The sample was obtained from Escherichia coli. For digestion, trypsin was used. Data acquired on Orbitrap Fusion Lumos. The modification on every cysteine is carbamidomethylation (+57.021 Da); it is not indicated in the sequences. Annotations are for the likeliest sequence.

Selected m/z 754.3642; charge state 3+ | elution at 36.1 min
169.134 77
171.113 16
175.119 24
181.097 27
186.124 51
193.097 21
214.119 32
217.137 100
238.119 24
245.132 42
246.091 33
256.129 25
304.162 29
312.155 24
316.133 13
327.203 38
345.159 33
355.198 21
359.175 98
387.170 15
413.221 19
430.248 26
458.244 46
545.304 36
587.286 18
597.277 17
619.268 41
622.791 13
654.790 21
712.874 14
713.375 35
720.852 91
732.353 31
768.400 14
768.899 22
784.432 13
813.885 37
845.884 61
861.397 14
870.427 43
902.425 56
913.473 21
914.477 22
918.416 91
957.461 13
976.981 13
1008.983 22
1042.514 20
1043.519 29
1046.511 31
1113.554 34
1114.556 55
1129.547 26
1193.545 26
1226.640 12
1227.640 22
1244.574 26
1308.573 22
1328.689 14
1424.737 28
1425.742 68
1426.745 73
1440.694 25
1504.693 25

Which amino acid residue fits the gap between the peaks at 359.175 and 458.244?
The step is 99.069; valine (V) has residue mass 99.068 and matches it.

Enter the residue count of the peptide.
The peptide is 20 residues long.

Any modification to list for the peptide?
Yes. On the peptide: oxidation on M11.

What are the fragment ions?
y1 175.119, a2 217.137, b2 245.132, y2 304.162, PVD internal 312.155, NVL internal 327.203, MNV internal 345.159, b3 359.175, a4 430.248, b4 458.244, PVDM(ox)K internal 587.286, y10^2 597.277, y5 619.268, y11-64^2 622.791, y11^2 654.790, y6 732.353, y15-64^2 813.885, y15^2 845.884, y7 861.397, y16-64^2 870.427, y16^2 902.425, y8 918.416, y18-64^2 976.981, y18^2 1008.983, y9 1046.511, y10-64 1129.547, y10 1193.545, y11-64 1244.574, y11 1308.573, y13-64 1440.694, y13 1504.693

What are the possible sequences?
1. IMNVLGEPVDM(ox)KGEIGEEER 99%

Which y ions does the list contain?
y1, y2, y5, y6, y7, y8, y9, y10, y11, y13, y15, y16 and y18.